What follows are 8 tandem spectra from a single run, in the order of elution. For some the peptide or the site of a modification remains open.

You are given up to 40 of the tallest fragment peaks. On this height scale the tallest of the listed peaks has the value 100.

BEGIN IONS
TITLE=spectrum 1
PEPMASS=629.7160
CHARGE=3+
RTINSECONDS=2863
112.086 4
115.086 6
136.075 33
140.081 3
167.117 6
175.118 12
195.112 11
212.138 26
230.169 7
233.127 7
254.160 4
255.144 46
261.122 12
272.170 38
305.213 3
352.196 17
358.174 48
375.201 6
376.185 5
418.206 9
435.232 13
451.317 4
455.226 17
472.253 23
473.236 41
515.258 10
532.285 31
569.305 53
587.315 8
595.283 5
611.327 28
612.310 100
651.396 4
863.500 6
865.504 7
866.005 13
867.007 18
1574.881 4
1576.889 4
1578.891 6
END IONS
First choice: not identified
Observed mass: 1886.126 Da

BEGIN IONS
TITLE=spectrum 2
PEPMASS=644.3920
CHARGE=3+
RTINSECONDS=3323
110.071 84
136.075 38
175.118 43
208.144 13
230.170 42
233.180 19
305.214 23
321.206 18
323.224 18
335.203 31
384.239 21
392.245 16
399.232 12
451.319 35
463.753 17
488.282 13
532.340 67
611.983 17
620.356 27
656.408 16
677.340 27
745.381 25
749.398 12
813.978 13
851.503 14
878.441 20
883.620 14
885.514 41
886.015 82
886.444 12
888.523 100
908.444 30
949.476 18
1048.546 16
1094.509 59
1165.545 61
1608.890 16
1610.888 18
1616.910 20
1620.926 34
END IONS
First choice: [TMTpro]-SLN[Deamidated]EEAVK[TMTpro]K[TMTpro]
Conf.: strong
Alternatives: none in contention
Precursor mass error: -0.8 ppm | Matched intensity: 16% | Protein: Alpha-2-macroglobulin (A2M, P01023) | Residues: 1169-1177 | Protein's organism: Homo sapiens | Observed mass: 1930.154 Da
Fragment assignments: y1 (451.319), y2 (883.620), y6++ (656.408), b1 (392.245), b3 (620.356), b4 (749.398), b5 (878.441), b6 (949.476), b7 (1048.546), cleaved tag (305.214)

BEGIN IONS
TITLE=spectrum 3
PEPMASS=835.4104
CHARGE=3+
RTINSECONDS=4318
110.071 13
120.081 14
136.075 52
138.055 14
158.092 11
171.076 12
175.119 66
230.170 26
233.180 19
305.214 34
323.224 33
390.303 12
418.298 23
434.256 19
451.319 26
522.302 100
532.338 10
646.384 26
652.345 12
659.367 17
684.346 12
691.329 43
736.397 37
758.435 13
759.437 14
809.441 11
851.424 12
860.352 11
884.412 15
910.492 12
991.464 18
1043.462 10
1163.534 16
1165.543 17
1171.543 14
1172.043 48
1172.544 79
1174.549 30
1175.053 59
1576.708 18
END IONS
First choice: [TMTpro]-INNYTPDMNREDVDYAIR selected as M+1
Conf.: very strong
Alternatives: none in contention
Matched intensity: 50% | Protein: Macrophage metalloelastase (MMP12, P39900) | Residues: 118-135 | Protein's organism: Homo sapiens | Observed mass: 2503.209 Da (M+1 peak)
Fragment assignments: y1 (175.119), y4 (522.302), y6 (736.397), y7 (851.424), y11++ (691.329), y17++ (1043.462), b1 (418.298), b2 (532.338), b3 (646.384), b4 (809.441), b5 (910.492), b12++ (884.412), b14++ (991.464), y1-NH3 (158.092), y13-NH3 (1576.708), a1 (390.303), immonium Y (136.075), cleaved tag (305.214)

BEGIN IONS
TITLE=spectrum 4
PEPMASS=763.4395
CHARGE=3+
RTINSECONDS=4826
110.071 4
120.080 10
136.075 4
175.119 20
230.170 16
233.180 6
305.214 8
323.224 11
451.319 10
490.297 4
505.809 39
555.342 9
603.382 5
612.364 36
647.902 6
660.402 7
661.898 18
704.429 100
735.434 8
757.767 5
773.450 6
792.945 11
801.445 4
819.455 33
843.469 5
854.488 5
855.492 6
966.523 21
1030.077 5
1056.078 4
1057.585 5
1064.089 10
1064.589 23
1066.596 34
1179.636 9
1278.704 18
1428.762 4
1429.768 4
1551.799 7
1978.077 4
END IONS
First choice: [TMTpro]-K[TMTpro]GTDVNVFN[Deamidated]TILTTR
Conf.: very strong
Alternatives: none in contention
Precursor mass error: -2.9 ppm | Matched intensity: 68% | Protein: Annexin A1 (ANXA1, P04083) | Residues: 214-228 | Protein's organism: Homo sapiens | Observed mass: 2287.297 Da
Fragment assignments: y1 (175.119), y4 (490.297), y5 (603.382), y6 (704.429), y7 (819.455), y8 (966.523), y10 (1179.636), y11 (1278.704), y14 (1551.799), b4++ (505.809), b5++ (555.342), b6++ (612.364), b7++ (661.898), b8++ (735.434), b9++ (792.945), b10++ (843.469), y7-H2O (801.445), prec-NH3+++ (757.767), immonium F (120.080), cleaved tag (305.214)

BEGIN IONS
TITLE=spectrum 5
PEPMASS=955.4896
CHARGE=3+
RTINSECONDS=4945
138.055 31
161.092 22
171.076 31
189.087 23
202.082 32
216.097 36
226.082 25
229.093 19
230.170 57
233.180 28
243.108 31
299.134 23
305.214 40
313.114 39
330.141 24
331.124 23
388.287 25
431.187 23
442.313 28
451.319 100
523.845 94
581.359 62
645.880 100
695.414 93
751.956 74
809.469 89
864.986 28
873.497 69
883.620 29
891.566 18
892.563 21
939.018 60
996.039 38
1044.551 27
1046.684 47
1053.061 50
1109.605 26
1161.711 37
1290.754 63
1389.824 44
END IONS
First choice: TSQNSELNNMQDLVEDYK[TMTpro]K[TMTpro]
Conf.: very strong
Alternatives: none in contention
Precursor mass error: -1.7 ppm | Matched intensity: 88% | Protein: Keratin, type II cytoskeletal 2 epidermal (KRT2, P35908) | Residues: 248-266 | Protein's organism: Homo sapiens | Observed mass: 2863.447 Da
Fragment assignments: y1 (451.319), y2 (883.620), y2++ (442.313), y3 (1046.684), y3++ (523.845), y4 (1161.711), y4++ (581.359), y5 (1290.754), y5++ (645.880), y6 (1389.824), y6++ (695.414), y7++ (751.956), y8++ (809.469), y9++ (873.497), y10++ (939.018), y11++ (996.039), y12++ (1053.061), y13++ (1109.605), b2 (189.087), b4 (431.187), y9-NH3++ (864.986), y12-NH3++ (1044.551), b2-H2O (171.076), b3-H2O (299.134), a2 (161.092), int. NS (202.082), int. SQ (216.097), int. NN (229.093), int. QN (243.108), int. NSE-H2O (313.114), int. SQN (330.141), int. NSE (331.124), cleaved tag (305.214)

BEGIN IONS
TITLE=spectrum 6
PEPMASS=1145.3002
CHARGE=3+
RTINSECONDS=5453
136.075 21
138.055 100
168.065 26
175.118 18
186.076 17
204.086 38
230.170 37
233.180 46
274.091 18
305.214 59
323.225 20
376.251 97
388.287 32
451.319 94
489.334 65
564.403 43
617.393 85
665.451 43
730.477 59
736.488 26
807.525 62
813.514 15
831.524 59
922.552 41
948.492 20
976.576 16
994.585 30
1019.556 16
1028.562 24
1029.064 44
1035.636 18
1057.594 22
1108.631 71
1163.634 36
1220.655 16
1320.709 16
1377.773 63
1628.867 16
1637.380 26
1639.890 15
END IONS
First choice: [TMTpro]-AIQLTYNPDESSK[TMTpro]PNMIDAATLK[TMTpro] selected as M+1
Conf.: very strong
Alternatives: none in contention
Matched intensity: 69% | Protein: Fibrinogen gamma chain (FGG, P02679) | Residues: 89-111 | Protein's organism: Homo sapiens | Observed mass: 3432.879 Da (M+1 peak)
Fragment assignments: y1 (451.319), y2 (564.403), y3 (665.451), y4 (736.488), y5 (807.525), y6 (922.552), y7 (1035.636), y10 (1377.773), b1 (376.251), b2 (489.334), b3 (617.393), b4 (730.477), b5 (831.524), b6 (994.585), b7 (1108.631), b9 (1320.709), b13++ (1028.562), b5-H2O (813.514), b6-H2O (976.576), b13-H2O++ (1019.556), int. PDESSK[TMTpro] (948.492), immonium Y (136.075), cleaved tag (305.214), b13++ iso1 (1029.064)

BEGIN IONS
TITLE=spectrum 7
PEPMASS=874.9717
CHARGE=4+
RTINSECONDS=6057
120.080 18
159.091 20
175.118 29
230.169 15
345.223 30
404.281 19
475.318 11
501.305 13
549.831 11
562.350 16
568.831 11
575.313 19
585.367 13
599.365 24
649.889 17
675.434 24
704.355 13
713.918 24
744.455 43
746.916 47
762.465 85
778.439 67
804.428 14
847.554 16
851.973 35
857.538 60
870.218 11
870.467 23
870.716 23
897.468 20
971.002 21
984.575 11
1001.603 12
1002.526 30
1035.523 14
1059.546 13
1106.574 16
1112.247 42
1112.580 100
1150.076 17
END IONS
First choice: [TMTpro]-LREQLGPVTQEFWDNLEK[TMTpro]ETEGLR selected as M+1
Conf.: very strong
Alternatives: none in contention
Matched intensity: 60% | Protein: Apolipoprotein A-I (APOA1, P02647) | Residues: 84-107 | Protein's organism: Homo sapiens | Observed mass: 3495.858 Da (M+1 peak)
Fragment assignments: y1 (175.118), y3 (345.223), y5 (575.313), y6 (704.355), y7++ (568.831), y10++ (746.916), y11++ (804.428), y12++ (897.468), y13++ (971.002), y14++ (1035.523), y16++ (1150.076), b6 (1001.603), b6++ (501.305), b7++ (549.831), b8++ (599.365), b9++ (649.889), b10++ (713.918), b11++ (778.439), b12++ (851.973), b14++ (1002.526), b15++ (1059.546), b6-NH3 (984.575), prec-H2O++++ (870.218), prec-NH3++++ (870.467), int. EK[TMTpro] (562.350), int. LEK[TMTpro] (675.434), immonium F (120.080), immonium W (159.091), prec-NH3++++ iso1 (870.716)

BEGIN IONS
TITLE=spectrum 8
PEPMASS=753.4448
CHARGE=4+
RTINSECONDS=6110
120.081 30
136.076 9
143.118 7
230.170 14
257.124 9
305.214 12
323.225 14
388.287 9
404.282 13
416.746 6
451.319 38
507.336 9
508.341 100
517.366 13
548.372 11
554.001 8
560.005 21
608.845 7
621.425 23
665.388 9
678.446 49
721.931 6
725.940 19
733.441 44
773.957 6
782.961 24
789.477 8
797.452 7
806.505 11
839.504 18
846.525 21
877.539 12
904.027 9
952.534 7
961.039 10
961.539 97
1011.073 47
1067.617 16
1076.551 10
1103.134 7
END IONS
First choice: [TMTpro]-VISELN[Deamidated]GK[TMTpro]NIEDVIAQGIGK[TMTpro]
Conf.: moderate
Alternatives: [TMTpro]-VISELNGK[TMTpro]N[Deamidated]IEDVIAQGIGK[TMTpro] - very weak
Observed mass: 3009.750 Da
Fragment assignments under the best match: y1 (451.319), y2 (508.341), y3 (621.425), y4 (678.446), y5 (806.505), y6 (877.539), b1 (404.282), b2 (517.366), b4 (733.441), b5 (846.525), b8++ (725.940), b9++ (782.961), b10++ (839.504), b11++ (904.027), b13++ (1011.073), b14++ (1067.617), b15++ (1103.134), y5-NH3 (789.477), b9-H2O++ (773.957), b12-H2O++ (952.534), int. AQG (257.124), cleaved tag (305.214)

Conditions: Sample from Homo sapiens. Digestion protease: trypsin. Which instrument and fragmentation? Orbitrap Exploris 480 and HCD.